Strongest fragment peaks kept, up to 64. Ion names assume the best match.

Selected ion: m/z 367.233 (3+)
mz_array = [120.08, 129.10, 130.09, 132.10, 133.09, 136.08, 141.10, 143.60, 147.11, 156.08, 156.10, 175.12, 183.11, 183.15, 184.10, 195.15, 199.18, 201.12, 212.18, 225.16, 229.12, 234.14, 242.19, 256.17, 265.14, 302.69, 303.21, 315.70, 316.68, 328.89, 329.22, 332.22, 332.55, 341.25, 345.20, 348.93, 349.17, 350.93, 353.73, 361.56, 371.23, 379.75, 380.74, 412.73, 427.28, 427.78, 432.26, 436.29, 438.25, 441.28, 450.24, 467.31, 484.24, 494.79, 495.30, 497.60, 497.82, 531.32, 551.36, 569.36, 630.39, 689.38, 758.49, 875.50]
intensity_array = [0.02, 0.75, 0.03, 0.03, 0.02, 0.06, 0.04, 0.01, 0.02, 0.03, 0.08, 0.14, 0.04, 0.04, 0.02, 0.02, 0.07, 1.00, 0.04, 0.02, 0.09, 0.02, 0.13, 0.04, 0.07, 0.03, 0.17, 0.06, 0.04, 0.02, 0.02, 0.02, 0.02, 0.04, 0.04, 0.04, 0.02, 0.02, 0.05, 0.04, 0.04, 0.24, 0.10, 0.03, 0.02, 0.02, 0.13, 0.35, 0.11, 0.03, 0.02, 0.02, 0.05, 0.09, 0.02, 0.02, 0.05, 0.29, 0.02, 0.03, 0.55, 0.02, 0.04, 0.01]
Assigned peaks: 175.12 y1, 303.21 y2, 432.26 y3, 531.32 y4, 630.39 y5, 315.70 y5^2, 758.49 y6, 379.75 y6^2, 436.29 y7^2, 328.89 y8^3, 229.12 b2, 569.36 b5, 143.60 y2-17^2, 371.23 y6-17^2, 427.28 y7-18^2, 427.78 y7-17^2, 551.36 b5-18, 201.12 a2, 361.56 precursor-17^3, 242.19 int LK, 341.25 int LKV, 329.22 y8^3 13C
Peptide: DILKVVEKR
Posterior probability: 99%
Modified residues: none
Chemical formula: C49H90N14O14
Intensity explained: 60%
Source protein: Protein PRRC2C (PRRC2C, Q9Y520)
Protein positions: 212-220
Taxon: Homo sapiens
Observed mass: 1098.677 Da
Stretches of unproven order: none

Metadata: The sample analysed here came from Homo sapiens. W6/32 immunoprecipitation of MHC class I from CHAPS lysates, TFA elution, split onto C18 Sep-Pak with 5/20/35/50% ACN or sequential elution, C18 desalting; nanoLC (EASY-nLC 1200, C18-AQ, 44 min) on Orbitrap Exploris 480 / Q Exactive, DDA. Protease: none. Tandem mass spectra were obtained by HCD.